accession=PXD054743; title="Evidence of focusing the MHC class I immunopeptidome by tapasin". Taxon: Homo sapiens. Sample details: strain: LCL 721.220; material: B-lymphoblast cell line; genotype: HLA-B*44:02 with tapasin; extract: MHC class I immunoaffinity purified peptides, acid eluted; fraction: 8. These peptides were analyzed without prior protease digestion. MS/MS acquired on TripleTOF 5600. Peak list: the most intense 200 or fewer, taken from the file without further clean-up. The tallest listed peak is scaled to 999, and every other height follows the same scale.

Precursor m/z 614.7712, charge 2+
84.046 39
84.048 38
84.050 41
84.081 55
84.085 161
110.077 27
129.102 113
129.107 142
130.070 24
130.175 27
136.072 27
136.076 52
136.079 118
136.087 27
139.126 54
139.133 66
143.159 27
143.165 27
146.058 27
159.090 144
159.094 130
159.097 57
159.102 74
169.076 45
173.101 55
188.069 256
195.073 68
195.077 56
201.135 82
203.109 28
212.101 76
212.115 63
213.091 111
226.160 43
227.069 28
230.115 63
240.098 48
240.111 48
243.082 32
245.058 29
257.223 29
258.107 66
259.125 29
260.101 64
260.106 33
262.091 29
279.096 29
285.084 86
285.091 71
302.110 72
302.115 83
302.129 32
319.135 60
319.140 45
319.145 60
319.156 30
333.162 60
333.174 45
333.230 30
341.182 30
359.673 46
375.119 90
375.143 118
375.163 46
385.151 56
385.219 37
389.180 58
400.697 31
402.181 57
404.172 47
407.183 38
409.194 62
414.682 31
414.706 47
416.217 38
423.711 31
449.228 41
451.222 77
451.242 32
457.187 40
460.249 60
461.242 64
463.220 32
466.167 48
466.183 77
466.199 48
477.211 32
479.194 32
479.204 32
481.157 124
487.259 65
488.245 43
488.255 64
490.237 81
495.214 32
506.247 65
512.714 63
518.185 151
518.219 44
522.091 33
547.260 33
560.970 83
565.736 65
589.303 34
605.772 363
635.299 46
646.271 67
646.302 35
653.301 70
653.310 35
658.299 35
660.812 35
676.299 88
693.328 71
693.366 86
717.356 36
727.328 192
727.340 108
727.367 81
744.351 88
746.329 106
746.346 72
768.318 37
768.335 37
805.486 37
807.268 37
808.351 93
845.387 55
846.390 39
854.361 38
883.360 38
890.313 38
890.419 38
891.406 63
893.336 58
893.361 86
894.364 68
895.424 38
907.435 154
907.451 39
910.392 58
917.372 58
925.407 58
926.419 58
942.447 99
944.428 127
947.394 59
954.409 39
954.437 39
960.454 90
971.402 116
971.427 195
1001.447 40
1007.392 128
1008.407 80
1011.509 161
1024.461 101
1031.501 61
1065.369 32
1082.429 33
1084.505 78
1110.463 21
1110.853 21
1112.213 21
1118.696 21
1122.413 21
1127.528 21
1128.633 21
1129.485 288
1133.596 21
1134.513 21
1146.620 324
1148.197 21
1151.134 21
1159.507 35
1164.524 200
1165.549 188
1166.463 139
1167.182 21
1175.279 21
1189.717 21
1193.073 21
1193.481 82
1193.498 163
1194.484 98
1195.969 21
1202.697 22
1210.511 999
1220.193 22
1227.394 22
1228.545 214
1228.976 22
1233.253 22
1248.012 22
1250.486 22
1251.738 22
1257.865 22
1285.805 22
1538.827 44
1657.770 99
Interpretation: QEYDKVM(ox)NW, probability 0.99
Modified residues: oxidation on M7; Chemical formula: C54H77N13O18S; Calculated monoisotopic mass: 1227.5230 Da; Error: +3.9 ppm; Share of listed intensity explained: 17%; Bond coverage: 6 of 8; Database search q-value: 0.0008; From protein: MARVEL domain-containing protein 2 (MARVELD2, Q8N4S9); Residues: 544-552; Protein's organism: Homo sapiens; Neutral mass: 1227.528 Da; Stretches of unproven order: Q1-E2, K5-V6
Annotation: [(84.081, "imm. K-NH3"), (136.076, "imm. Y"), (159.090, "imm. W"), (230.115, "a2"), (240.098, "b2-H2O"), (258.107, "b2"), (302.115, "y2-NH3"), (319.145, "y2"), (466.183, "y3"), (477.211, "y7-H2O²⁺"), (512.714, "b8²⁺"), (518.185, "b4-H2O"), (605.772, "parent-H2O²⁺"), (646.271, "b5-H2O"), (676.299, "y5-NH3"), (693.328, "y5"), (746.329, "b6-NH3"), (808.351, "y6"), (846.390, "b7-CH4SO"), (893.361, "b7-NH3"), (894.364, "b7-NH3 iso1"), (910.392, "b7"), (954.409, "y7-NH3"), (971.427, "y7"), (1007.392, "b8-NH3")]